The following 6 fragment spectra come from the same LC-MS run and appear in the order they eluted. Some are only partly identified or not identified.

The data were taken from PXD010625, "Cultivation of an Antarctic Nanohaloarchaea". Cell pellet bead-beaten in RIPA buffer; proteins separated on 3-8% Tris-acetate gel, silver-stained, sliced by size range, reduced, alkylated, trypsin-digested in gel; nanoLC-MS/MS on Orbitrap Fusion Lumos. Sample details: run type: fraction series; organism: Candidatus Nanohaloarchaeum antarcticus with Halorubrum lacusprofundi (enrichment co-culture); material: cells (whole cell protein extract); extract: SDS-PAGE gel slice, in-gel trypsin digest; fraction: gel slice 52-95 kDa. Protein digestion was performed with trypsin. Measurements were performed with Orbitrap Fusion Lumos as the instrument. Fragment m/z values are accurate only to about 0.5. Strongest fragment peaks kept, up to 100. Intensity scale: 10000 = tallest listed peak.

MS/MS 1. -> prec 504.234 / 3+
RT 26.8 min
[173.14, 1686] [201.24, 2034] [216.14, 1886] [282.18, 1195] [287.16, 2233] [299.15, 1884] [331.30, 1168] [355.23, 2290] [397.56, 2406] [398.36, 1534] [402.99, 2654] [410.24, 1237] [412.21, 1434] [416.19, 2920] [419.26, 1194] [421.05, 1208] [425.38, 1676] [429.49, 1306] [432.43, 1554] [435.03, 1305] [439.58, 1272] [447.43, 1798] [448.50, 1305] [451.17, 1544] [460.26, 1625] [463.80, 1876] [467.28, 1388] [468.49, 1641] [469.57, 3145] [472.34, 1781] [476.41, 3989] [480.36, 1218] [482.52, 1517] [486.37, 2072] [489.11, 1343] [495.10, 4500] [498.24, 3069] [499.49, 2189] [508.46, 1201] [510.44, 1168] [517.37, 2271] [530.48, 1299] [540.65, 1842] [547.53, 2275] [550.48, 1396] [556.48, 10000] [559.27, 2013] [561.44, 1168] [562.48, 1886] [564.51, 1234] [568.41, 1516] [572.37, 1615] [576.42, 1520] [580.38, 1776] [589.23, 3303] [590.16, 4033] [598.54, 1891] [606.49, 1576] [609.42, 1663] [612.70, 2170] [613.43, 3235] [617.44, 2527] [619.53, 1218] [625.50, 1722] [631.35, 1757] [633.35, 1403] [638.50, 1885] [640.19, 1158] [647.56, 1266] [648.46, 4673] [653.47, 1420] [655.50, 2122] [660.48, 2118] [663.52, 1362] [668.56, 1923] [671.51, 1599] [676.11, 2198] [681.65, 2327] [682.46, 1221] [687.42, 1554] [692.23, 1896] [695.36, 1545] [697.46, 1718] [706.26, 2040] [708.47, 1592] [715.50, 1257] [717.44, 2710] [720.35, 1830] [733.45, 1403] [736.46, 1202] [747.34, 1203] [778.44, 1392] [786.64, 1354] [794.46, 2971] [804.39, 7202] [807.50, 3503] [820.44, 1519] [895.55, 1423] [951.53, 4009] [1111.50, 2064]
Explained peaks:
  556.48 y9^2
  804.39 y7
  648.46 y11^2
  951.53 y8
  476.41 y8^2
  589.23 y4
  498.24 prec-18^3
  794.46 b7
  717.44 y6
  402.99 y7^2
  287.16 b3
  1111.50 y9
  216.14 b2
Proposed peptide: TNAIC[Carbamidomethyl]FSGAYH[Carbamidomethyl]GR (70%)

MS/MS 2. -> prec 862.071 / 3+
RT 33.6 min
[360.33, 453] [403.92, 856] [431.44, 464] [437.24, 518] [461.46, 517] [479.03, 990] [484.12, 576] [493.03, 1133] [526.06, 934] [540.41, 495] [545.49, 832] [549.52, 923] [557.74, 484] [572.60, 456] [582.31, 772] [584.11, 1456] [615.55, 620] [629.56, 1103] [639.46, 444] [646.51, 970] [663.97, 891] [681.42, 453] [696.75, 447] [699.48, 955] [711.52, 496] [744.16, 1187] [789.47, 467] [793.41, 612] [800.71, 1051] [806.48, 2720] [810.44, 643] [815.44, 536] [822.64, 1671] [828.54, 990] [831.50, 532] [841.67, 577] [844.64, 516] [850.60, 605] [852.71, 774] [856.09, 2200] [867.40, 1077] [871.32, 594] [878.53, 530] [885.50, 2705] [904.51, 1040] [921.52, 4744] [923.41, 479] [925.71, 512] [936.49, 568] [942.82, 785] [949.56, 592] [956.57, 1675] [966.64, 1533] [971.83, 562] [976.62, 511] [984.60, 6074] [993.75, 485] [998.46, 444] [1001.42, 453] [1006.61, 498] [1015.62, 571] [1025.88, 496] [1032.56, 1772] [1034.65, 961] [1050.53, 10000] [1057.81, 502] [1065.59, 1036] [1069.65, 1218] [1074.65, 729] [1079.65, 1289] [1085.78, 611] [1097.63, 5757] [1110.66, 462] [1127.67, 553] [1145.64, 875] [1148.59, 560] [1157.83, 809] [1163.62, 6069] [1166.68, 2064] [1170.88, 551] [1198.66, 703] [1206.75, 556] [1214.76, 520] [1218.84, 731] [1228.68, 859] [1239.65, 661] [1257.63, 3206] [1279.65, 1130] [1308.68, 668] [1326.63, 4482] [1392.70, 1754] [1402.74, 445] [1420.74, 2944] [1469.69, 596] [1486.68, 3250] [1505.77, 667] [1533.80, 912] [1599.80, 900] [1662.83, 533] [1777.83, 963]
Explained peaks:
  1050.53 y9
  984.60 b9
  1163.62 y10
  1097.63 b10
  921.52 y8
  1326.63 y11
  1486.68 y12
  1257.63 b11
  1420.74 b12
  806.48 y7
  885.50 b8
  856.09 prec-18^3
  1032.56 y9-18
  956.57 a9
  1079.65 b10-18
  1069.65 a10
  744.16 y12^2
  493.03 b9^2
  629.56 b11^2
  867.40 b8-18
  800.71 y13^2
  904.51 y8-17
  828.54 b7
  646.51 y6
  1777.83 b15
  699.48 b6
  526.06 y9^2
  549.52 b10^2
  1533.80 b13
  1599.80 y13
  663.97 y11^2
  1145.64 y10-18
  403.92 y7^2
  545.49 y5
  582.31 y10^2
  1308.68 y11-18
  1239.65 b11-18
  810.44 b7-18
  1469.69 y12-17
  1662.83 b14
  878.53 y15^2
  461.46 y8^2
  789.47 y7-17
  431.44 y4
  360.33 y3
  681.42 b6-18
  1402.74 b12-18
Proposed peptide: EIGRQDEGVLC[Carbamidomethyl]YIEDC[Carbamidomethyl]TNAGRK at M+1 (99%)
Monoisotopic mass: 2582.1853 Da | Backbone bonds with an ion: 14 of 21

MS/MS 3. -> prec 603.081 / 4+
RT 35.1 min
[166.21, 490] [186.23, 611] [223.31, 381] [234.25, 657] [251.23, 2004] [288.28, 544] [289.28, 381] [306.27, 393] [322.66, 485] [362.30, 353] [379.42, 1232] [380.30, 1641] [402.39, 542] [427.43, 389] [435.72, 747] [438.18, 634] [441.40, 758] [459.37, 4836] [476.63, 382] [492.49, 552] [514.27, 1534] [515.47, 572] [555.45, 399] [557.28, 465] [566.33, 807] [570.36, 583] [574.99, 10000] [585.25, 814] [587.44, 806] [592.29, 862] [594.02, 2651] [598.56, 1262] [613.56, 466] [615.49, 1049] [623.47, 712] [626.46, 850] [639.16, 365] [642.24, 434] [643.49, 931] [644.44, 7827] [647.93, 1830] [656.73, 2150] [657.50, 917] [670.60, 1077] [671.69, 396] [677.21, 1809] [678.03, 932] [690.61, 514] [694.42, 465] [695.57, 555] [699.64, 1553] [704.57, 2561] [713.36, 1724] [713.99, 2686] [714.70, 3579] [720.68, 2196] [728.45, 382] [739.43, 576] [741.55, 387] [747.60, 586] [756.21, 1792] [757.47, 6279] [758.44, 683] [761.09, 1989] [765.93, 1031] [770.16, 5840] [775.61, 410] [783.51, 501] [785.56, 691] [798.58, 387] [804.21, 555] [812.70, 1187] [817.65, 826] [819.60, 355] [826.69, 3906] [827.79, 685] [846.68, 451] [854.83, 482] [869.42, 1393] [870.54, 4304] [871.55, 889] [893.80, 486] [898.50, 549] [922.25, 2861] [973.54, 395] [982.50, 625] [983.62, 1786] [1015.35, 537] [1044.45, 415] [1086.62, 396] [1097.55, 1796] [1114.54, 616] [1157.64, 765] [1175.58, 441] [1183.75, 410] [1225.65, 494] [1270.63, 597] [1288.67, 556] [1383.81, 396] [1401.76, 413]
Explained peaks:
  644.44 y6
  757.47 y7
  770.16 b14^2
  870.54 y8
  826.69 b15^2
  704.57 b13-18^2
  761.09 b14-18^2
  983.62 y9
  713.36 b13^2
  598.56 prec-18^4
  379.42 y7^2
  765.93 y21^3
  871.55 y8+i
  626.46 y6-18
  817.65 b15-18^2
  587.44 y5
  758.44 y7+i
  1270.63 b12-18
  570.36 y5-17
  739.43 y7-18
  1288.67 b12
Proposed peptide: LMEIGEGTSEIQHLIIGRELGL at M+1 (80%)

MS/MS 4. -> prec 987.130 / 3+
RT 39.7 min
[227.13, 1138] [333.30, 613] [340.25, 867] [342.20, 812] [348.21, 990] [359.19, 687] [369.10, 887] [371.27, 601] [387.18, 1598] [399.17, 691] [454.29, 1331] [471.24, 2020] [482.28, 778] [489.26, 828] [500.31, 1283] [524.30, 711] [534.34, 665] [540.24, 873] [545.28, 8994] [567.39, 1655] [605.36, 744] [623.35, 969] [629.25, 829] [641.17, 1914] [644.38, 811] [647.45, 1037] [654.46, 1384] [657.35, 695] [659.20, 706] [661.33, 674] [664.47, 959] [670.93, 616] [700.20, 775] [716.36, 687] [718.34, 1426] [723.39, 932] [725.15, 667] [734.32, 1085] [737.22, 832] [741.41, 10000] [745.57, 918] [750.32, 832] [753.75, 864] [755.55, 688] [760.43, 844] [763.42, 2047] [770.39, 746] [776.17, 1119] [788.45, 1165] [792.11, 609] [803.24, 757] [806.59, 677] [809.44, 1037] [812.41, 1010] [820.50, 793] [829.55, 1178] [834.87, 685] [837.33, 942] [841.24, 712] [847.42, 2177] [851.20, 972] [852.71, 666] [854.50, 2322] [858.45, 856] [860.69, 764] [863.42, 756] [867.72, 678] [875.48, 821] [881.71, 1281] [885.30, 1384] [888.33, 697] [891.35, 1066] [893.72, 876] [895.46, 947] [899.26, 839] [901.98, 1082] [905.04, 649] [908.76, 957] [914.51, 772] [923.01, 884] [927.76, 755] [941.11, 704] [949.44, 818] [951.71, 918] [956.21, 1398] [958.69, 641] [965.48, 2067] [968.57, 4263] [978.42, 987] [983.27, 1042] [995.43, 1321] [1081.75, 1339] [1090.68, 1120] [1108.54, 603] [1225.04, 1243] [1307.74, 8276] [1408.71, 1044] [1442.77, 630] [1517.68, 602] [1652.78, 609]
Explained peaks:
  741.41 y7
  545.28 y5
  1307.74 y12
  968.57 y9
  854.50 y8
  847.42 b8
  718.34 b7
  654.46 y12^2
  1081.75 y10
  500.31 b5
  1408.71 y13
  647.45 b6
  723.39 y7-18
  629.25 b6-18
  875.48 b16^2
  644.38 y6
  482.28 b5-18
  333.30 y3
  1652.78 b15
  371.27 y7^2
Proposed peptide: EAD[Methyl]AVFAEFPEDESTPEINLPVPDDAK (30%) / E[Methyl]ADAVFAEFPEDESTPEINLPVPDDAK (10%)
The fragments leave the site open.

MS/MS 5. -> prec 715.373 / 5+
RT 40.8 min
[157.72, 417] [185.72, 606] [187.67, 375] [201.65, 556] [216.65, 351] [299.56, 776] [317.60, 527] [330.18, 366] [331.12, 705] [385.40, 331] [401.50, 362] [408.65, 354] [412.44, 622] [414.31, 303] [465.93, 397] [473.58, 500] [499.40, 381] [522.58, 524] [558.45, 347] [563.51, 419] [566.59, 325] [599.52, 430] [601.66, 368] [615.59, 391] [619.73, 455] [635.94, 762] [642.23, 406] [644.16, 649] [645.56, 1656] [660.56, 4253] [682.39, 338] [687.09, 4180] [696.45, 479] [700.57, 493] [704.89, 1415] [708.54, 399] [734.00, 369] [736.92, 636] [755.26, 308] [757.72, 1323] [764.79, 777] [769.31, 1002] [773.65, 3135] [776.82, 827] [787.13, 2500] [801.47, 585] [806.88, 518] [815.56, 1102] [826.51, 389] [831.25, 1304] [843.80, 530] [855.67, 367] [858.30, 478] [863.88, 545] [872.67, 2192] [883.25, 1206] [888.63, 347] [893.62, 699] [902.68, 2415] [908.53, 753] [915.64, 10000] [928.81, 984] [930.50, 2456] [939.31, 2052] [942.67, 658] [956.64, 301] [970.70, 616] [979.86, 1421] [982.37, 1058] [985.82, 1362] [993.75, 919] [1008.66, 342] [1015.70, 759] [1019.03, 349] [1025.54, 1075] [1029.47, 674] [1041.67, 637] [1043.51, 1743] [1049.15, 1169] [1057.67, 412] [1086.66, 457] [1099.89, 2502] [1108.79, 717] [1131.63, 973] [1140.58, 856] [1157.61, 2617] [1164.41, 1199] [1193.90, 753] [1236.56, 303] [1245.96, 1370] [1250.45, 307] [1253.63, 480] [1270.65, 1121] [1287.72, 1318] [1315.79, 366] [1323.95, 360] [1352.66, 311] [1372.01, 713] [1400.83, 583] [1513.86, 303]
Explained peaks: none
Proposed peptide: not identified

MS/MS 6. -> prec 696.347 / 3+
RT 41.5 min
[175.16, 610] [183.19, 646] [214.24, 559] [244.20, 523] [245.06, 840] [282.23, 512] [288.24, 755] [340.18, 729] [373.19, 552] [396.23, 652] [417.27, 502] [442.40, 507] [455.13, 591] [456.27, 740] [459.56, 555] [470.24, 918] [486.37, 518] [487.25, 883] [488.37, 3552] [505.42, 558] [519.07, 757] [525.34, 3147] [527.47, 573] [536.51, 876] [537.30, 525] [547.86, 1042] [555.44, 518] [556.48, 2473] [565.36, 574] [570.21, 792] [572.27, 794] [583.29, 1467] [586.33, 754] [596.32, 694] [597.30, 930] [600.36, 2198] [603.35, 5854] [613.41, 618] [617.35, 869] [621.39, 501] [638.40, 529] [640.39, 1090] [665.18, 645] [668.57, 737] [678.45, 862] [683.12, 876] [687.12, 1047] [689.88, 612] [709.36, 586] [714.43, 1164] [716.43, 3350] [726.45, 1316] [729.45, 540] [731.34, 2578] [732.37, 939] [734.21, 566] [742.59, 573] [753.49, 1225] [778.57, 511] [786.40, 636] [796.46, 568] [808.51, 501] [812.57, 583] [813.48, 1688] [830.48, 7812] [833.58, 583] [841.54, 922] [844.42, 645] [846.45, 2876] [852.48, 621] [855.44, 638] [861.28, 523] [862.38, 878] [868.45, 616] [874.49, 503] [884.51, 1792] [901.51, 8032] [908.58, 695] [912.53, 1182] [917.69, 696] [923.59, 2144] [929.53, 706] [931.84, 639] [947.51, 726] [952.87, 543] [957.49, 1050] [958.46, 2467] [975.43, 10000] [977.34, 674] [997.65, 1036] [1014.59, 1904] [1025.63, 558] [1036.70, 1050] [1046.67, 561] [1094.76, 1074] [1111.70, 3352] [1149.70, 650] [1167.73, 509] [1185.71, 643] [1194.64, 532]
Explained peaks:
  975.43 b9
  901.51 y8
  830.48 y7
  603.35 y5
  488.37 y4 or b9^2
  1111.70 y10
  716.43 y6
  846.45 b8
  731.34 b7
  556.48 y10^2
  958.46 b9-17
  600.36 b6
  1014.59 y9
  884.51 y8-17
  813.48 y7-17
  583.29 b6-17
  714.43 b7-17
  957.49 b9-18
  732.37 b7+i
  470.24 b5-17 or y4-18
  487.25 b5
  678.45 y12^2
  288.24 y2
  586.33 y5-17
  340.18 b4
  1185.71 b11
  175.16 y1
  417.27 y3
Proposed peptide: NPGAFLMDEPLANLDAELR at M+1 (99%)
Monoisotopic mass: 2085.0201 Da | Backbone bonds with an ion: 14 of 18